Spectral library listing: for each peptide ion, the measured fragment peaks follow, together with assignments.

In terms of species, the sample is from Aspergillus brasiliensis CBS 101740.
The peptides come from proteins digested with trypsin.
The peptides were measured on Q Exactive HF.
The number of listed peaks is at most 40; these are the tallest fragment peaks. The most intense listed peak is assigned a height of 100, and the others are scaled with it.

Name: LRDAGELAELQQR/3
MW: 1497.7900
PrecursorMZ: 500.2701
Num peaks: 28
107.739 19
107.748 24
110.072 18
120.081 100
121.634 21
129.102 90
130.086 25
136.076 83
138.391 22
143.118 24
147.113 23
151.088 20
175.119 56 y1
201.086 22
267.149 18
279.960 18
302.609 65
358.836 18
431.236 36 y3
440.690 49
544.318 50 y4
642.317 97 b6
673.360 31 y5
705.390 24
744.404 32 y6
755.399 31 b7
955.487 21 b9
1089.045 17
Estimated probability: 99%